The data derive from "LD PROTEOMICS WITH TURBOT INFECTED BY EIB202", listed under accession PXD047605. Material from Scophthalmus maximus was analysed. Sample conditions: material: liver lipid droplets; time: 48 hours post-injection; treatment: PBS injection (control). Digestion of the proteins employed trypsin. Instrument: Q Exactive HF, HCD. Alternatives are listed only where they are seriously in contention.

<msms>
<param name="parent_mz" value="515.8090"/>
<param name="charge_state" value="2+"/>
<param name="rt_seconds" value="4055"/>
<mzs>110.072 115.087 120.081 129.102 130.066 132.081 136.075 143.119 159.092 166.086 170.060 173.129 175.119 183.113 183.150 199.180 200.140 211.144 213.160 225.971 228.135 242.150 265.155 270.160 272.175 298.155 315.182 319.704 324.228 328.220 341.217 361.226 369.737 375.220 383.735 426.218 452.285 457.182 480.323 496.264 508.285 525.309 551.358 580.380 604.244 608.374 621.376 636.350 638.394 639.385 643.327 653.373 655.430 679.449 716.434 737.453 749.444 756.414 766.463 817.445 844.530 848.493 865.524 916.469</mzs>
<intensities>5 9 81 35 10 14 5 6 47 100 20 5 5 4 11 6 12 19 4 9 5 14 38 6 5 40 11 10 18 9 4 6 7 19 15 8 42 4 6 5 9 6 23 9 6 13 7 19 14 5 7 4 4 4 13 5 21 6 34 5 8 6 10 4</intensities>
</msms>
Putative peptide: WKPLLQVF, 99%
Modifications: none
Molecular formula: C53H79N11O10
Intensity explained: 63%
Cleavages seen: 5 of 7
Precursor neutral mass: 1029.603 Da
Termini: one end was not made by the enzyme
Order not fixed by the main ion series: P3-L5
Assigned peaks: imm F 120.081, imm W 159.092, y1 166.086, internal PL-CO 183.150, internal QV-CO 200.140, internal PL 211.144, internal QV 228.135, internal LQ 242.150, y2 265.155, b2-NH3 298.155, b2 315.182, b5²⁺ 319.704, internal PLL 324.228, internal LQV 341.217, b6-NH3²⁺ 375.220, b6²⁺ 383.735, internal PLLQ 452.285, internal PLLQV 551.358, b5-NH3 621.376, y6 716.434, b6 766.463, y7 844.530, b7-NH3 848.493, b7 865.524